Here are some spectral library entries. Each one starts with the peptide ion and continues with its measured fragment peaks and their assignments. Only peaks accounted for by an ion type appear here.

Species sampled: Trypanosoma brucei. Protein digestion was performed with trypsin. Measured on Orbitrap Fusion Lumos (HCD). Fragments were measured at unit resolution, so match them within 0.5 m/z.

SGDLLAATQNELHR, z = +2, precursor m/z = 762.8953
175.1; 0.41 [y1]
260.2; 0.65 [b3]
312.2; 0.12 [y2]
345.2; 0.24 [a4]
373.2; 0.37 [b4]
458.3; 0.15 [a5]
486.3; 0.15 [b5]
668.4; 0.11 [y5]
796.5; 0.16 [y6]
897.5; 0.42 [y7]
898.6; 0.14 [y7 iso1]
968.6; 0.57 [y8]
969.6; 0.23 [y8 iso1]
1021.7; 0.11 [y9-H2O]
1022.6; 0.12 [y9-NH3]
1039.7; 1.00 [y9]
1040.6; 0.43 [y9 iso1]
1152.7; 0.31 [y10]
1153.7; 0.18 [y10 iso1]
ID confidence: firm

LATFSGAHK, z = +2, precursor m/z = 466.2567
110.1; 0.58 [H immonium]
120.1; 0.25 [F immonium]
129.2; 0.38 [y1-H2O]
147.1; 0.23 [y1]
157.1; 1.00 [a2]
185.1; 0.65 [b2]
266.2; 0.41 [y2-H2O]
268.2; 0.14 [b3-H2O]
284.2; 0.65 [y2]
355.3; 0.13 [y3]
412.3; 0.24 [y4]
481.3; 0.16 [y5-H2O]
499.3; 0.72 [y5]
500.3; 0.31 [y5 iso1]
646.4; 0.34 [y6]
647.4; 0.14 [y6 iso1]
729.4; 0.13 [y7-H2O]
747.4; 0.52 [y7]
748.4; 0.21 [y7 iso1]
818.5; 0.29 [y8]
ID confidence: firm

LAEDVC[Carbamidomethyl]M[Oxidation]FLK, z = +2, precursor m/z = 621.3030
129.2; 0.29 [y1-H2O]
147.1; 0.38 [y1]
157.1; 1.00 [a2]
185.2; 0.72 [b2]
260.2; 0.17 [y2]
407.3; 0.25 [y3]
429.3; 0.19 [b4]
529.3; 0.16 [y8^2+]
554.4; 0.19 [y4]
714.3; 0.36 [y5]
813.5; 0.19 [y6]
928.5; 0.29 [y7]
1057.6; 0.28 [y8]
1058.6; 0.16 [y8 iso1]
1128.6; 0.19 [y9]
ID confidence: firm

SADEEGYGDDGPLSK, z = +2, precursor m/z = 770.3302
131.1; 0.29 [a2]
147.1; 0.12 [y1]
159.1; 0.21 [b2]
217.1; 0.18 [y2-NH3]
234.2; 0.17 [y2]
274.2; 0.27 [b3]
444.3; 0.16 [y4]
501.4; 0.32 [y5]
616.4; 0.15 [y6]
682.5; 0.15 [y13-H2O^2+]
752.5; 1.00 [b7]
753.5; 0.11 [b7 iso1]
761.6; 0.20 [precursor-H2O^2+]
788.4; 0.35 [y8]
789.4; 0.13 [y8 iso1]
924.4; 0.20 [b9]
951.5; 0.13 [y9]
1008.5; 0.38 [y10]
1009.6; 0.20 [y10 iso1]
1137.6; 0.15 [y11]
ID confidence: firm